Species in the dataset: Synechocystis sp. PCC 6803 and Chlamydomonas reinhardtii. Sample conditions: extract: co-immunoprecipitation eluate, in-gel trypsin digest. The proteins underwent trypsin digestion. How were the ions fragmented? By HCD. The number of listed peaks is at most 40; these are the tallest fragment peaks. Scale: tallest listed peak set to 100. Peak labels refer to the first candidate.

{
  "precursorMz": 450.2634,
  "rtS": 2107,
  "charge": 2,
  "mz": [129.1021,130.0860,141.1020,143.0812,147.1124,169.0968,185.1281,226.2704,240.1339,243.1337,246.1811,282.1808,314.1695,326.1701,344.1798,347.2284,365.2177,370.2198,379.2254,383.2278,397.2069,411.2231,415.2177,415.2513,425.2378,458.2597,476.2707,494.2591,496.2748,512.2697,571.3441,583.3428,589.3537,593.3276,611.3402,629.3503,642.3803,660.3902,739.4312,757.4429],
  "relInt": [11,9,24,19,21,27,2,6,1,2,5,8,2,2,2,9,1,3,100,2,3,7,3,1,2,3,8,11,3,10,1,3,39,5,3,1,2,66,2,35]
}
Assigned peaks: [(147.1124, "y1"), (246.1811, "y2"), (347.2284, "y3"), (476.2707, "y4"), (589.3537, "y5"), (660.3902, "y6"), (757.4429, "y7"), (379.2254, "y7++"), (143.0812, "b2"), (240.1339, "b3"), (129.1021, "y1-H2O"), (130.0860, "y1-NH3"), (458.2597, "y4-H2O"), (571.3441, "y5-H2O"), (642.3803, "y6-H2O"), (739.4312, "y7-H2O"), (370.2198, "y7-H2O++"), (141.1020, "internal AP-CO"), (169.0968, "internal AP"), (185.1281, "internal AL"), (243.1337, "internal LE"), (282.1808, "internal PAL"), (314.1695, "internal ALE"), (326.1701, "internal LET-H2O"), (344.1798, "internal LET"), (411.2231, "internal PALE"), (415.2177, "internal ALET"), (512.2697, "internal PALET"), (611.3402, "internal PALETV")]
Likeliest peptide: AAPALETVK, near certain
PTMs: none
Intensity explained: 92%
Bonds covered: 7 of 8
Organism: Chlamydomonas reinhardtii